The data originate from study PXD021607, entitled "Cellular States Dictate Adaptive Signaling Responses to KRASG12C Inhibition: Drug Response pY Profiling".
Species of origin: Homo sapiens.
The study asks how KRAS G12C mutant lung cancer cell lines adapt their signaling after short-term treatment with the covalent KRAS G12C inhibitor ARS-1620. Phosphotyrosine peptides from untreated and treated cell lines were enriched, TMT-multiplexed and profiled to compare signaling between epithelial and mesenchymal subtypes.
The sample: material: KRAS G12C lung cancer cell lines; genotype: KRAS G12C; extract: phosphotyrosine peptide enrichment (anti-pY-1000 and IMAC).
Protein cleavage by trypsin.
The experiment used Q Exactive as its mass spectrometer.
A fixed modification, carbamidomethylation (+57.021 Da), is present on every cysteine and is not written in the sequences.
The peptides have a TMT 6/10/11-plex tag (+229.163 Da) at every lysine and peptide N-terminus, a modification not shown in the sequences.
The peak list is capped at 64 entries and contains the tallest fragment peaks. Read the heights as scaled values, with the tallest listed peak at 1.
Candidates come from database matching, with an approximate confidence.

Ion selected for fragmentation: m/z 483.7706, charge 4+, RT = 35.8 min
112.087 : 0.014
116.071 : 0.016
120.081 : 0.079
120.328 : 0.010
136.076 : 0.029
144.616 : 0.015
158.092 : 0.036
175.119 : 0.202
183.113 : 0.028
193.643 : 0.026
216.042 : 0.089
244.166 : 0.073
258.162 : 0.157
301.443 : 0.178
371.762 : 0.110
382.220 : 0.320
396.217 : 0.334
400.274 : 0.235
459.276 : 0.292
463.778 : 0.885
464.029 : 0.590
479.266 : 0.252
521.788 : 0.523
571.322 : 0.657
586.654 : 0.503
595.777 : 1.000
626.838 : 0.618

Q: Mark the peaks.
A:
* 112.087 = imm(R-NH3)
* 120.081 = imm(F)
* 136.076 = imm(Y)
* 158.092 = y1-NH3
* 175.119 = y1
* 193.643 = b1^2+
* 216.042 = imm(Y(ph))
* 258.162 = b2^2+
* 371.762 = y4^2+
* 396.217 = b4^2+
* 400.274 = y5^2+
* 459.276 = p-H3PO4^4+
* 479.266 = p-H2O^4+
* 521.788 = y6^2+
* 571.322 = y7^2+
* 586.654 = b10^3+
* 595.777 = b7^2+
* 626.838 = y8-H2O^2+

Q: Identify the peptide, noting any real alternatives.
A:
* REFEVY[+79.9663]GPIKR (high, 99%)

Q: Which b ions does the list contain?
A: b1, b2, b4, b7 and b10.

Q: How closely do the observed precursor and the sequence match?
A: Calculated m/z 483.7682 implies an error of +5.0 ppm.